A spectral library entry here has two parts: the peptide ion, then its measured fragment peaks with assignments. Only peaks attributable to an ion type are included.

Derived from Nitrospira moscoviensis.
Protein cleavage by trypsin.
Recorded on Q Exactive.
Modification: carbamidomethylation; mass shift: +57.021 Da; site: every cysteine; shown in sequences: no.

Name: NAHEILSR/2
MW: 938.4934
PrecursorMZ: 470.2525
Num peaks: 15
84.045 91 immonium E-H2O
86.097 230 immonium L/I
110.071 999 immonium H
112.086 120 immonium R-NH3
158.092 328 a2
175.118 378 y1
209.103 132 int. AH
267.107 151 int. HE
305.134 109 b3-H2O
323.145 115 b3
375.230 97 y3
377.712 622 y6^2
488.317 369 y4
617.362 614 y5
754.417 171 y6
Reliability: 99%

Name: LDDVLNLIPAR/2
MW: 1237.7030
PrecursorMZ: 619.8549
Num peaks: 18
86.097 999 immonium L/I
87.056 37 immonium N
112.087 56 immonium R-NH3
141.102 33 int. PA-CO
158.092 55 y1-NH3
169.097 50 int. PA
175.118 430 y1
201.123 50 a2
211.144 50 int. IP
228.133 58 int. LN
229.117 94 b2
326.182 68 y3-NH3
343.208 227 y3
344.143 251 b3
456.288 116 y4
569.372 65 y5
683.420 179 y6
796.511 144 y7
Reliability: 99%